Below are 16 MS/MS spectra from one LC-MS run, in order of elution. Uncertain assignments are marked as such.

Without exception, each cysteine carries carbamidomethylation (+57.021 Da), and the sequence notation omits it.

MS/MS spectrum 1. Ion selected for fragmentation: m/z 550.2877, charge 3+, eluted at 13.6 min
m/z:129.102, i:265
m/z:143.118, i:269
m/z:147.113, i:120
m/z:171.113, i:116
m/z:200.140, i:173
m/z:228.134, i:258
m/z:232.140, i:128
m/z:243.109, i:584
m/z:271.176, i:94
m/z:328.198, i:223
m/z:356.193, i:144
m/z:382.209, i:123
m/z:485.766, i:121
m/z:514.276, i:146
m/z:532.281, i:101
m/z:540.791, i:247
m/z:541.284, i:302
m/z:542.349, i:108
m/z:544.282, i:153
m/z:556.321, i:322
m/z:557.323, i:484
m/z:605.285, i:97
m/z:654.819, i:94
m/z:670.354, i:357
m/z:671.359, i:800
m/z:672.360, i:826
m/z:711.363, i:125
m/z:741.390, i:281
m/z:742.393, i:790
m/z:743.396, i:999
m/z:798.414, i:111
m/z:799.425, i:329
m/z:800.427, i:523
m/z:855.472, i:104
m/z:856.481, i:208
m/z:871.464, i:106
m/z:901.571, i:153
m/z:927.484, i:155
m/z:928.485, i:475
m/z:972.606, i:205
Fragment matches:
m/z 605.285: y(10)^2+
m/z 654.819: y(11)^2+
m/z 711.363: y(12)^2+
m/z 228.134: b(2)
m/z 200.140: a(2)
m/z 544.282: precursor-H2O^3+
Matches:
1. QVIVTSHHEDLTNR [0.60]
2. anything else [0.40]
Likely interfering peptide: AGNLAGLESHK (2+), giving y(1) 147.113, b(3) 243.109, b(4) 356.193, y(6) 670.354, y(7) 741.390

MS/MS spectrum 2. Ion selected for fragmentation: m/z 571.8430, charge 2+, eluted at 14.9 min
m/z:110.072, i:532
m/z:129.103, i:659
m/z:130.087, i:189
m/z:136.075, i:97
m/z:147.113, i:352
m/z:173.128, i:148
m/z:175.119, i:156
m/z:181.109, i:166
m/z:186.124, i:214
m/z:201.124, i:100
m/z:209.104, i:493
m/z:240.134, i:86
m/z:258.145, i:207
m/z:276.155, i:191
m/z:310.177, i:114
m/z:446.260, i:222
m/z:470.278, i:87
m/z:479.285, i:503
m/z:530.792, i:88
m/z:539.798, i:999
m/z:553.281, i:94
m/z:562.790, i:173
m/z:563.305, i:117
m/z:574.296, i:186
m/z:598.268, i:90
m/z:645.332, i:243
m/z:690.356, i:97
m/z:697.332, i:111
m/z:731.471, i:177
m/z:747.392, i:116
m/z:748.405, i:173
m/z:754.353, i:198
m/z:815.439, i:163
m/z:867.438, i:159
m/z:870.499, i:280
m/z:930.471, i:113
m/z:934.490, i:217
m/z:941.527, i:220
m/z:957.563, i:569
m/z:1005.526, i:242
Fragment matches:
m/z 147.113: y(1)
m/z 731.471: y(7)
m/z 957.563: y(9)
m/z 479.285: y(9)^2+
m/z 186.124: b(2)
m/z 129.103: y(1)-H2O
m/z 130.087: y(1)-NH3
m/z 470.278: y(9)-H2O^2+
m/z 240.134: internal TGV-H2O
m/z 258.145: internal TGV
Matches:
1. GKPETGVITLK [0.90]
Cleavages seen: 3 of 10; Order taken from the database: G1-K2, P3-E4, T5-L10
Likely interfering peptide: HAEM(+15.99)LVGLEK (2+), giving b(2) 209.104, y(2) 276.155, y(4) 446.260, b(5) 598.268, b(6) 697.332, b(7) 754.353, b(8) 867.438, y(8) 934.490, y(9) 1005.526

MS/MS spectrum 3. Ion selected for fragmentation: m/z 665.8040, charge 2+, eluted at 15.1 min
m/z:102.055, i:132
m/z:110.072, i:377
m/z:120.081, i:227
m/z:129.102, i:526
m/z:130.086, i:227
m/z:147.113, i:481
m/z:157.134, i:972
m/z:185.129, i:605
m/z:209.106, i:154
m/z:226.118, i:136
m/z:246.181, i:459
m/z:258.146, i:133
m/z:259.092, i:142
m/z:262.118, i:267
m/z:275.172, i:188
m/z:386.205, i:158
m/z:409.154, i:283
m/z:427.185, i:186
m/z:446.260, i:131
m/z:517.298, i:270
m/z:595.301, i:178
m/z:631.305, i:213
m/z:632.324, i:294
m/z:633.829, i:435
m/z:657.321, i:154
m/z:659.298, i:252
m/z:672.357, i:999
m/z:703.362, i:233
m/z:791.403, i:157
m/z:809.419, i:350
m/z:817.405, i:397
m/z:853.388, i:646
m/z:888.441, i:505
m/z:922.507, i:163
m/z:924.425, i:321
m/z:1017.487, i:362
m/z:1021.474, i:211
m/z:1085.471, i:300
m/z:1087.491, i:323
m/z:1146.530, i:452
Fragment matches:
m/z 853.388: y(7)
m/z 924.425: y(8)
m/z 1087.491: y(9)
m/z 226.118: b(2)-H2O
m/z 659.298: b(6)-NH3
m/z 102.055: imm E
Matches:
1. DKYAPTYGEMR [0.90]
Cleavages seen: 3 of 10; Order taken from the database: D1-K2, P5-R11
Likely interfering peptide: FNM(+15.99)LHPEAEVK (2+), giving y(1) 147.113, y(2) 246.181, b(2) 262.118, b(3) 409.154, y(4) 446.260, y(6) 672.357, y(7) 809.419, b(9) 1085.471

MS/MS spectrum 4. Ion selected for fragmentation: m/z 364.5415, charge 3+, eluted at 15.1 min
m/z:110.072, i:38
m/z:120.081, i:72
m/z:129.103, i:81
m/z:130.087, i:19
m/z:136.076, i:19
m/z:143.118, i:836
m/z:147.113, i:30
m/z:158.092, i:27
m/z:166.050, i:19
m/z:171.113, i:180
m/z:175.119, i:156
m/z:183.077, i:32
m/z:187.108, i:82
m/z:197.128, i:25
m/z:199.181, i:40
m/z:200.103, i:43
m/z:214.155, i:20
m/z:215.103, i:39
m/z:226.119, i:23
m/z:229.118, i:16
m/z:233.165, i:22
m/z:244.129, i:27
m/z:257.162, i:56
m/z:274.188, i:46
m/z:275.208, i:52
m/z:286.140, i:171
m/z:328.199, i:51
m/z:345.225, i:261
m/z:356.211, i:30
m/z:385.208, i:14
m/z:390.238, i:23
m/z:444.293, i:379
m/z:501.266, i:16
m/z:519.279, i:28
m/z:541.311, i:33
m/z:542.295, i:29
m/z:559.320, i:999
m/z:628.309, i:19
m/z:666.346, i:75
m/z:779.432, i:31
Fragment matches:
m/z 147.113: y(1)
m/z 275.208: y(2)
m/z 390.238: y(3)
m/z 519.279: y(4)
m/z 666.346: y(5)
m/z 779.432: y(6)
m/z 200.103: b(2)
m/z 129.103: y(1)-H2O
m/z 130.087: y(1)-NH3
m/z 187.108: y(3)-NH3^2+
m/z 501.266: y(4)-H2O
m/z 183.077: b(2)-NH3
m/z 120.081: imm F
Matches:
1. AQILFEDKK [0.90]
Cleavages seen: 7 of 8; Order taken from the database: A1-Q2

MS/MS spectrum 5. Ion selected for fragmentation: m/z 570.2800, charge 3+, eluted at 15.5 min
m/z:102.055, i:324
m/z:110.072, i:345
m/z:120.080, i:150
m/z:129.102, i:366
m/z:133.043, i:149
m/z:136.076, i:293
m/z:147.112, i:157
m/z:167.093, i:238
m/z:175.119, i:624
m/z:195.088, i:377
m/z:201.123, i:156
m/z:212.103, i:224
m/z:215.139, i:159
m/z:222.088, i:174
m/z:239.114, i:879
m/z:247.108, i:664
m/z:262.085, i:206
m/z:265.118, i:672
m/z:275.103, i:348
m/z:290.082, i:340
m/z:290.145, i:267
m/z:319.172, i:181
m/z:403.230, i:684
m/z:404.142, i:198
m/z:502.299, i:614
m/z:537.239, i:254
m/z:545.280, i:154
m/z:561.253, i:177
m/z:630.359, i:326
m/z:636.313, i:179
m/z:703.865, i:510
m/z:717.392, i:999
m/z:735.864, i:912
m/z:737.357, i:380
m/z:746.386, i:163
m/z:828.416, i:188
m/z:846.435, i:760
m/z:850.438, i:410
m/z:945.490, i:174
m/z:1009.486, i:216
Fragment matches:
m/z 175.119: y(1)
m/z 1009.486: y(8)
m/z 735.864: y(12)^2+
m/z 239.114: b(2)
m/z 828.416: b(7)
m/z 703.865: y(12)-CH4SO^2+
m/z 545.280: b(5)-H2O
m/z 110.072: imm H
Matches:
1. THPNIHQDM(+15.99)TLMVR [0.70]
2. THPNIHQDMTLM(+15.99)VR [0.20]
The doubt is over which residue is modified.

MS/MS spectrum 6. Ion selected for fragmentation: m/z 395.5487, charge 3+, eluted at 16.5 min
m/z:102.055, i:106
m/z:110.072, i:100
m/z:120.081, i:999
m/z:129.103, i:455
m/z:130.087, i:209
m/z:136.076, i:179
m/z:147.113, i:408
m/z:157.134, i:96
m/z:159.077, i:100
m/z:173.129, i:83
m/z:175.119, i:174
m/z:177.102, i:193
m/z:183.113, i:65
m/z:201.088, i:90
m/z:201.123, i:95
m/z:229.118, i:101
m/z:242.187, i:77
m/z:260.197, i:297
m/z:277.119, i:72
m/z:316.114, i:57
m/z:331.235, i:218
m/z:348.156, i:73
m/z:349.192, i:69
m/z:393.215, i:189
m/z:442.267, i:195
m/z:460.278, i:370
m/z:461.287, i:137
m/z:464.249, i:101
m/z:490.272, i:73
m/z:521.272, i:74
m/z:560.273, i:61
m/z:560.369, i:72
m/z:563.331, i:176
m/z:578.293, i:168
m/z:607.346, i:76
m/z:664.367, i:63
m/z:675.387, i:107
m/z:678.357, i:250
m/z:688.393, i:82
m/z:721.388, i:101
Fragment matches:
m/z 147.113: y(1)
m/z 260.197: y(2)
m/z 331.235: y(3)
m/z 460.278: y(4)
m/z 607.346: y(5)
m/z 664.367: y(6)
m/z 721.388: y(7)
m/z 393.215: b(3)
m/z 464.249: b(4)
m/z 521.272: b(5)
m/z 578.293: b(6)
m/z 129.103: y(1)-H2O
m/z 130.087: y(1)-NH3
m/z 242.187: y(2)-H2O
m/z 442.267: y(4)-H2O
m/z 201.088: internal EA
m/z 277.119: internal FE
m/z 348.156: internal FEA
m/z 102.055: imm E
m/z 120.081: imm F
m/z 136.076: imm Y
Matches:
1. KTYAGGFEALK [0.99]
Cleavages seen: 8 of 10; Order taken from the database: K1-Y3

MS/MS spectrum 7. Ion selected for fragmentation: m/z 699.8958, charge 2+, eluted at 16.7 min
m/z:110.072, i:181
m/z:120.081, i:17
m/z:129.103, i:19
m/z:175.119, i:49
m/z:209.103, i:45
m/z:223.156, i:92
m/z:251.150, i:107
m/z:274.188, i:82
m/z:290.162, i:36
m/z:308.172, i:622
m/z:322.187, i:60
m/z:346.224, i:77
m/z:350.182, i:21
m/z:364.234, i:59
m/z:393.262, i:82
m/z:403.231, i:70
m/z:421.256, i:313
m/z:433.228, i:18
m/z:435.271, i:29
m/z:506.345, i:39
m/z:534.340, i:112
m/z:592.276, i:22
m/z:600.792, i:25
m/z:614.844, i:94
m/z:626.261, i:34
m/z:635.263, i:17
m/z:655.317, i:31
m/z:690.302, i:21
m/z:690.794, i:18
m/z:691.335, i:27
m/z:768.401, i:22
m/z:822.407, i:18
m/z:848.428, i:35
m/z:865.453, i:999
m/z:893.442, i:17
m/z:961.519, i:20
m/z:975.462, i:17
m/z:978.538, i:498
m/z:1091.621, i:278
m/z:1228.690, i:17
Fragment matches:
m/z 175.119: y(1)
m/z 274.188: y(2)
m/z 403.231: y(3)
m/z 655.317: y(5)
m/z 768.401: y(6)
m/z 865.453: y(7)
m/z 433.228: y(7)^2+
m/z 978.538: y(8)
m/z 1091.621: y(9)
m/z 1228.690: y(10)
m/z 614.844: y(10)^2+
m/z 308.172: b(3)
m/z 421.256: b(4)
m/z 534.340: b(5)
m/z 848.428: y(7)-NH3
m/z 961.519: y(8)-NH3
m/z 290.162: b(3)-H2O
m/z 393.262: a(4)
m/z 506.345: a(5)
m/z 209.103: internal AH
m/z 223.156: internal HI-CO
m/z 251.150: internal HI
m/z 322.187: internal AHI
m/z 364.234: internal HII
m/z 435.271: internal AHII
m/z 592.276: internal PLHDE
m/z 110.072: imm H
Matches:
1. VAHIIPLHDEVR [0.99]
Cleavages seen: 9 of 11; Order taken from the database: V1-A2, H8-D9

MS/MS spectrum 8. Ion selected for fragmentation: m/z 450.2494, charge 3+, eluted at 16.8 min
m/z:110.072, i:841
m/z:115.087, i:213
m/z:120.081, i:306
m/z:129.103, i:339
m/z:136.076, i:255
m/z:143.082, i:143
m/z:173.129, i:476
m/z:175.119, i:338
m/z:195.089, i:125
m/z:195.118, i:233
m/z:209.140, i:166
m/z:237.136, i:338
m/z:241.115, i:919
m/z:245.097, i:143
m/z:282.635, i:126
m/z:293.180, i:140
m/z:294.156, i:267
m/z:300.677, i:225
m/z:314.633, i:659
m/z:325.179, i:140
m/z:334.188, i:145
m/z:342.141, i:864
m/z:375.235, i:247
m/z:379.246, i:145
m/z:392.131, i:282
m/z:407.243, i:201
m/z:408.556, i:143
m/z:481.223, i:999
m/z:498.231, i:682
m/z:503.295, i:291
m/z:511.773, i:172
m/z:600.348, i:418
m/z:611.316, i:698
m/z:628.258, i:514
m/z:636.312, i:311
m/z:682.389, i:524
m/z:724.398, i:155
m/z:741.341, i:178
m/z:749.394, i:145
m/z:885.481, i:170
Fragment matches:
m/z 175.119: y(1)
m/z 375.235: y(3)
m/z 503.295: y(4)
m/z 600.348: y(5)
m/z 300.677: y(5)^2+
m/z 885.481: y(8)
m/z 511.773: y(9)^2+
m/z 143.082: b(2)
m/z 636.312: b(7)
m/z 749.394: b(8)
m/z 115.087: a(2)
m/z 110.072: imm H
Matches:
1. AAALHGDIPQSLR [0.99]
Cleavages seen: 8 of 12; Order taken from the database: A3-L4, G6-D7, S11-L12
Likely interfering peptide: HVPM(+15.99)M(+15.99)LIGVHGE (3+), giving b(2) 237.136, b(3) 334.188, y(3) 342.141, b(4) 481.223, y(5) 498.231, y(6) 611.316, b(5) 628.258, y(7) 724.398, b(6) 741.341

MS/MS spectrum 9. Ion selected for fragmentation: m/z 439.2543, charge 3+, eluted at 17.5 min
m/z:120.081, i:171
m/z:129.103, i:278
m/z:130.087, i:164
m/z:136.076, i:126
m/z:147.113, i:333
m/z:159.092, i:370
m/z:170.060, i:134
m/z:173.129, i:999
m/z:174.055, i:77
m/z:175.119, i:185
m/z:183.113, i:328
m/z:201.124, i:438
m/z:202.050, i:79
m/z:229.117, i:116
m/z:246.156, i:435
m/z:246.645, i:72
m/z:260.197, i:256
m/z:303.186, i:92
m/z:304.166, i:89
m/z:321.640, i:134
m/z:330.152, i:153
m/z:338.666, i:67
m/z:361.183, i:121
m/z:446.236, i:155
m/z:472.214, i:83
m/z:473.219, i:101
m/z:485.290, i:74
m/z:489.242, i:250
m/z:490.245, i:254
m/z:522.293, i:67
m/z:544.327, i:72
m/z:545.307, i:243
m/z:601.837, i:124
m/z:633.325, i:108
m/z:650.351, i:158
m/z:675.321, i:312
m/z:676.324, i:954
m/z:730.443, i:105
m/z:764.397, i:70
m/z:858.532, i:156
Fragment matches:
m/z 147.113: y(1)
m/z 260.197: y(2)
m/z 730.443: y(6)
m/z 858.532: y(7)
m/z 544.327: y(9)^2+
m/z 601.837: y(10)^2+
m/z 229.117: b(2)
m/z 129.103: y(1)-H2O
m/z 130.087: y(1)-NH3
m/z 485.290: y(8)-NH3^2+
m/z 201.124: a(2)
Matches:
1. LDTQKEDLLLK [0.99]
Cleavages seen: 6 of 10; Order taken from the database: T3-Q4, E6-L9

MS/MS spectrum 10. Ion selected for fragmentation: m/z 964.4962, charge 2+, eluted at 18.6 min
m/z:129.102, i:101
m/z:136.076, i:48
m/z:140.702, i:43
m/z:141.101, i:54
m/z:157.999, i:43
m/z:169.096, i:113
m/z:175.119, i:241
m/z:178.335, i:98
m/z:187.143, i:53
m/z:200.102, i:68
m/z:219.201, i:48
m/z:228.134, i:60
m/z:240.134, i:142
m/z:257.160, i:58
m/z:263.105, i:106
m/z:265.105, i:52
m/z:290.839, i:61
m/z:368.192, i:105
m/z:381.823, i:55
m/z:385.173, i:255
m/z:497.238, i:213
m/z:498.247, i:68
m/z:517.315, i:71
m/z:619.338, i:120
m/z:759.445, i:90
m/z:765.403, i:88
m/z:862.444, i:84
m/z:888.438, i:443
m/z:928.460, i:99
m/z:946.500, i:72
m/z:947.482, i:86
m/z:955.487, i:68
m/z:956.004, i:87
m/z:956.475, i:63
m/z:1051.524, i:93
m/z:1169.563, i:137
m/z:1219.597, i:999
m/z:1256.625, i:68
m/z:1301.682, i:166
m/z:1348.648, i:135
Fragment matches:
m/z 175.119: y(1)
m/z 517.315: y(5)
m/z 759.445: y(7)
m/z 1301.682: y(13)
m/z 200.102: b(2)
m/z 1169.563: b(12)
m/z 955.487: precursor-H2O^2+
m/z 956.004: precursor-NH3^2+
Matches:
1. AQAEARPATASDIEASLAR [0.90]
Cleavages seen: 5 of 18; Order taken from the database: A1-Q2, A3-R6, P7-D12, I13-E14, A15-A18

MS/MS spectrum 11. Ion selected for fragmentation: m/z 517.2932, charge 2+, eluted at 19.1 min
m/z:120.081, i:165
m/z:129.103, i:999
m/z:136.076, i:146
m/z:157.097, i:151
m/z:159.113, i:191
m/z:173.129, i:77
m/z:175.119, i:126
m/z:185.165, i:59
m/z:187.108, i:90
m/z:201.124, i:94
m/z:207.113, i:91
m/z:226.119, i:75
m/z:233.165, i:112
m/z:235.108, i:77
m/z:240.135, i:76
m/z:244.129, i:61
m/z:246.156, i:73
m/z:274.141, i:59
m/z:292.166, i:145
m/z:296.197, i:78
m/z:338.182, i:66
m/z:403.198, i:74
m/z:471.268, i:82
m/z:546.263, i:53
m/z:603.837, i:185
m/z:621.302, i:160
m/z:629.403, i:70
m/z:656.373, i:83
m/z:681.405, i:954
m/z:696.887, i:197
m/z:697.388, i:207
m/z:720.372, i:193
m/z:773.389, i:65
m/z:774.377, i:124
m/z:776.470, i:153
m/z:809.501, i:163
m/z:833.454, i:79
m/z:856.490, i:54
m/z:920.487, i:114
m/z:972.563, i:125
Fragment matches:
m/z 175.119: y(1)
m/z 621.302: y(5)
m/z 720.372: y(6)
m/z 833.454: y(7)
m/z 920.487: y(8)
m/z 201.124: b(2)
m/z 656.373: y(6)-CH4SO
m/z 856.490: y(8)-CH4SO
m/z 296.197: b(3)-H2O
m/z 173.129: a(2)
Matches:
1. ISIVEIM(+15.99)GR [0.90]
Cleavages seen: 5 of 8; Order taken from the database: E5-G8
Likely interfering peptide: GVSVSFYKPIAQPR (3+), giving b(2) 157.097, b(3) 244.129, y(4) 471.268, y(6) 681.405, y(7) 809.501, y(8) 972.563

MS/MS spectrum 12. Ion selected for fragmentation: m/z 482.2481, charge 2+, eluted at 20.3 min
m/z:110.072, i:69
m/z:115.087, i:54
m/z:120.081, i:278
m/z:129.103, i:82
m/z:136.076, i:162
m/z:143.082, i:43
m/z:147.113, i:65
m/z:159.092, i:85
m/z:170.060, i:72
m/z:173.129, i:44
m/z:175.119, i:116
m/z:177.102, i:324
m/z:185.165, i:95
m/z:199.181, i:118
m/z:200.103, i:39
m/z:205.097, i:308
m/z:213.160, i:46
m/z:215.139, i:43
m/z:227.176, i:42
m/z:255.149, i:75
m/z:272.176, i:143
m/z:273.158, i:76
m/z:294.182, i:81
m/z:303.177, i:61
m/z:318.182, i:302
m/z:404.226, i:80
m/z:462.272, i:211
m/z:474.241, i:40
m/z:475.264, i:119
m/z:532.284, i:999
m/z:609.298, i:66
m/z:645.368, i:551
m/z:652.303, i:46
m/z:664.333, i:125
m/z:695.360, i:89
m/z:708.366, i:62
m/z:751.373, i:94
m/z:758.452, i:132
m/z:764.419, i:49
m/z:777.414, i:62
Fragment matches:
m/z 147.113: y(1)
m/z 294.182: y(2)
m/z 462.272: y(4)
m/z 664.333: y(6)
m/z 777.414: y(7)
m/z 129.103: y(1)-H2O
m/z 652.303: b(6)-H2O
m/z 272.176: a(2)
m/z 120.081: imm F
m/z 159.092: imm W
Matches:
1. WISDPAFK [0.99]
Cleavages seen: 5 of 7; Order taken from the database: S3-D4, P5-A6
Likely interfering peptide: GFLLGATAGR (2+), giving y(1) 175.119, b(2) 205.097, y(3) 303.177, b(3) 318.182, y(4) 404.226, y(5) 475.264, y(6) 532.284, y(7) 645.368, y(8) 758.452

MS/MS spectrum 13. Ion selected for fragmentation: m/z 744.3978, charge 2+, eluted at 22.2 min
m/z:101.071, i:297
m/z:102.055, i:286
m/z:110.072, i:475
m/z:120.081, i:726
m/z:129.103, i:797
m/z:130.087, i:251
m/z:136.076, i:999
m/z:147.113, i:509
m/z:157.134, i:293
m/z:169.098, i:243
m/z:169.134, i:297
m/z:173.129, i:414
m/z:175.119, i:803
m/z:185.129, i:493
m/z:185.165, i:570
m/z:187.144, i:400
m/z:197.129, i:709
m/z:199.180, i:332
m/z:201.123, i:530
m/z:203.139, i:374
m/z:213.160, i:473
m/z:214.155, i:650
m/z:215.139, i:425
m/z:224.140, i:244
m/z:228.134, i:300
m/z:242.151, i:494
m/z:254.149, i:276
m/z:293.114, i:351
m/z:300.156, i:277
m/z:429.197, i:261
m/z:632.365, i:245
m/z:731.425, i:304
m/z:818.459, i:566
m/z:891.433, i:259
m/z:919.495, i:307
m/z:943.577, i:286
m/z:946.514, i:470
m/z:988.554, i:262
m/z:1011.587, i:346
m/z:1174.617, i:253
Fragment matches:
m/z 175.119: y(1)
m/z 632.365: y(5)
m/z 731.425: y(6)
m/z 818.459: y(7)
m/z 946.514: y(8)
m/z 1174.617: y(10)
m/z 185.129: b(2)
m/z 429.197: b(4)
m/z 157.134: a(2)
m/z 101.071: imm Q
m/z 102.055: imm E
Matches:
1. LAEDLQSVVMQVR [0.99]
Cleavages seen: 8 of 12; Order taken from the database: L1-A2, V9-V12

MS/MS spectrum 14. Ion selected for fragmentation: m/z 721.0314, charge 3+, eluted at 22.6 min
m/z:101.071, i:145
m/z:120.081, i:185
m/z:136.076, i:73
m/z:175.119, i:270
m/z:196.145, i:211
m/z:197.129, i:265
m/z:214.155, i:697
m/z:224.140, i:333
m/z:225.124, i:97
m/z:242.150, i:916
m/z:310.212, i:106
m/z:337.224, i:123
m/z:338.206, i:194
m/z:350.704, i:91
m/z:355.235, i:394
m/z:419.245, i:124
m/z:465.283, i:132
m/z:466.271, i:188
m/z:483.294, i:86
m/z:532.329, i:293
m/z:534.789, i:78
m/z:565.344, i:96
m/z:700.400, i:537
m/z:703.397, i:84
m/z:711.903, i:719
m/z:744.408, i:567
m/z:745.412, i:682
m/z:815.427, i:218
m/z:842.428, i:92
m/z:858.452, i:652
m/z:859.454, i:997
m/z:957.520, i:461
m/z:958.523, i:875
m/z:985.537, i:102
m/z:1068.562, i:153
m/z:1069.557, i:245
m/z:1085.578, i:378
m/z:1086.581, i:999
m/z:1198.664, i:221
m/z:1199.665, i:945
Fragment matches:
m/z 175.119: y(1)
m/z 700.400: y(6)
m/z 350.704: y(6)^2+
m/z 815.427: y(7)
m/z 985.537: y(9)
m/z 101.071: imm Q
m/z 120.081: imm F
Matches:
1. LSGEALQGSEGFGIDPTVLDR [0.60]
2. anything else [0.40]
Likely interfering peptide: QLIQVNPDILMR (2+), giving b(2) 242.150, b(3) 355.235, y(3) 419.245, b(4) 483.294, y(4) 532.329, y(6) 744.408, y(7) 858.452, y(8) 957.520, y(9) 1085.578, y(10) 1198.664

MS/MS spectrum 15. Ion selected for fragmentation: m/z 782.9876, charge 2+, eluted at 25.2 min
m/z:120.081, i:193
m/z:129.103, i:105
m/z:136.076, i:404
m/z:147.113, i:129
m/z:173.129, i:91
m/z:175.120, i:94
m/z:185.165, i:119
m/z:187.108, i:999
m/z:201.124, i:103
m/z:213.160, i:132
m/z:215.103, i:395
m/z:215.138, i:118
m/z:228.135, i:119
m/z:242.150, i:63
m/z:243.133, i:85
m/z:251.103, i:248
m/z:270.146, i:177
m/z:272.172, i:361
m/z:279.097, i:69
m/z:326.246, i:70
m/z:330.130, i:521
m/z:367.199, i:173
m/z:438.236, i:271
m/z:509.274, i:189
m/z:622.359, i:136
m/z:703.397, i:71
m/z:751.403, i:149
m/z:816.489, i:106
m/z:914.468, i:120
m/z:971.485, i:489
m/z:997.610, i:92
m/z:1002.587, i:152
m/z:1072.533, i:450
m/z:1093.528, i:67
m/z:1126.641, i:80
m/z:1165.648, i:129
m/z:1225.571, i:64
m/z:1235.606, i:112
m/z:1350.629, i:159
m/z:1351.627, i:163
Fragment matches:
m/z 175.120: y(1)
m/z 272.172: y(2)
m/z 997.610: y(9)
m/z 1126.641: y(10)
m/z 213.160: b(2)
m/z 326.246: b(3)
m/z 185.165: a(2)
Matches:
1. VIILEGILLLTDPR [0.90]
Cleavages seen: 6 of 13; Order taken from the database: V1-I2, G6-D12
Likely interfering peptide: DVDYTGYELAAGYK (2+), giving y(1) 147.113, b(2) 215.103, b(3) 330.130, y(3) 367.199, y(4) 438.236, y(5) 509.274, y(6) 622.359, y(7) 751.403, y(8) 914.468, y(9) 971.485, y(10) 1072.533, y(11) 1235.606, y(12) 1350.629

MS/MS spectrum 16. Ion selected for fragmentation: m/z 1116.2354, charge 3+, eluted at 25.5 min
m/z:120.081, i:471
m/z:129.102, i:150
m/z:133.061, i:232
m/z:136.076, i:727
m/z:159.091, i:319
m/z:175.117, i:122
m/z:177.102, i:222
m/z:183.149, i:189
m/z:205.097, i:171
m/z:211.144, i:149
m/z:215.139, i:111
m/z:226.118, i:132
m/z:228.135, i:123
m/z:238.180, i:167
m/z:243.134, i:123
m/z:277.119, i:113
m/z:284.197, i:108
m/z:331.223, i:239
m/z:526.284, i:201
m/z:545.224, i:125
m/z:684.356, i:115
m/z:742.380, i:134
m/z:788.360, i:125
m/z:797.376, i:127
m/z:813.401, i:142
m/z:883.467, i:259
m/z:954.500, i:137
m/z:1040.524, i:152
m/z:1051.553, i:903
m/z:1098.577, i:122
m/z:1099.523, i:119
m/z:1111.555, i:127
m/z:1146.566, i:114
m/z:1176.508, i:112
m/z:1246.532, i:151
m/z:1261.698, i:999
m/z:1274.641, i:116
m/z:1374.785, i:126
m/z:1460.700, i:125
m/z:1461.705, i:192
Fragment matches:
m/z 883.467: y(9)
m/z 954.500: y(10)
m/z 1051.553: y(11)
m/z 526.284: y(11)^2+
m/z 1261.698: y(13)
m/z 1374.785: y(14)
m/z 545.224: b(5)
m/z 129.102: y(1)-H2O
m/z 788.360: b(7)-NH3
m/z 1176.508: b(11)-NH3
m/z 177.102: internal GF-CO
m/z 183.149: internal LP-CO
m/z 205.097: internal GF
m/z 211.144: internal LP
m/z 215.139: internal LT
m/z 226.118: internal PAG
m/z 243.134: internal EL
m/z 277.119: internal FE
m/z 120.081: imm F
m/z 136.076: imm Y
Matches:
1. DVDNTFLTDATAYIVGFELPLPAGFGLAGAYK [0.60]
2. anything else [0.40]

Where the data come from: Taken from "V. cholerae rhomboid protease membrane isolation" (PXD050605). The sample was taken from Vibrio cholerae O1 biovar El Tor str. N16961. Membrane fractions of Vibrio cholerae wild type, a glpG deletion mutant and an rssP insertion mutant were compared by label-free proteomics. The aim was to find proteins that need the rhomboid proteases GlpG or RssP for membrane localization. Cells lysed by French Press, membranes pelleted by ultracentrifugation, SDS-PAGE gel cut into 10 bands, in-gel trypsin digestion, nanoLC-MS/MS on Orbitrap Fusion Lumos, data-dependent acquisition. Experimental condition: strain: N16961; material: membrane fraction; fraction: gel band 10. Enzyme used for proteolysis: trypsin. Recorded on Orbitrap Fusion Lumos.